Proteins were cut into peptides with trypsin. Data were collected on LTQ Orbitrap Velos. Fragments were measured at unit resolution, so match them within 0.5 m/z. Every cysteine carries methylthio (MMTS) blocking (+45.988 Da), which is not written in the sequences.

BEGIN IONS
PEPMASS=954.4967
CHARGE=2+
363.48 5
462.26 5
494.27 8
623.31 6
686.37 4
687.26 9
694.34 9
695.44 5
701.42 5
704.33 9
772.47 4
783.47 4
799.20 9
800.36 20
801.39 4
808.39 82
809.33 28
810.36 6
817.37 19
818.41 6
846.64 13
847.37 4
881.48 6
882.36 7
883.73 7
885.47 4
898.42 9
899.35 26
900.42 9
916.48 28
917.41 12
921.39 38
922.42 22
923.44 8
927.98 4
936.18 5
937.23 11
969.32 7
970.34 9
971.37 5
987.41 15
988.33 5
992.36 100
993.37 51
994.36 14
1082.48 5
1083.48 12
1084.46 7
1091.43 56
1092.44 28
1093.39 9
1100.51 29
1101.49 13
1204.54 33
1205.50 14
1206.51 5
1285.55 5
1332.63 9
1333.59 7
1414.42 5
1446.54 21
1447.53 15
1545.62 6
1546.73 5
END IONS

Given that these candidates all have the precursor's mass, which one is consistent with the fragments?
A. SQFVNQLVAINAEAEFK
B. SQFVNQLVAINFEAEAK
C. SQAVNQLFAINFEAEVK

A; SQFVNQLVAINAEAEFK. Looking at matched b and y ions, we get 21 for A, 17 for B and 2 for C.

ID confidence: 99%
Explained peaks:
494.27	y4
623.31	y5 +E
694.34	y6 +A
808.39	y7 +N
921.39	y8 +I
992.36	y9 +A
1091.43	y10 +V
1204.54	y11 +L
1332.63	y12 +Q
1446.54	y13 +N
1545.62	y14 +V
462.26	b4
704.33	b6 +NQ
817.37	b7 +L
916.48	b8 +V
987.41	b9 +A
1100.51	b10 +I
1285.55	b12 +NA
686.37	b6-H2O
687.26	b6-NH3
799.20	b7-H2O
800.36	b7-NH3
898.42	b8-H2O
899.35	b8-NH3
969.32	b9-H2O
970.34	b9-NH3
1082.48	b10-H2O
1083.48	b10-NH3
695.44	y6 isotope
801.39	b7-NH3 isotope
809.33	y7 isotope
818.41	b7 isotope
900.42	b8-NH3 isotope
917.41	b8 isotope
922.42	y8 isotope
971.37	b9-NH3 isotope
988.33	b9 isotope
993.37	y9 isotope
1084.46	b10-NH3 isotope
1092.44	y10 isotope
1101.49	b10 isotope
1205.50	y11 isotope
1333.59	y12 isotope
1447.53	y13 isotope
1546.73	y14 isotope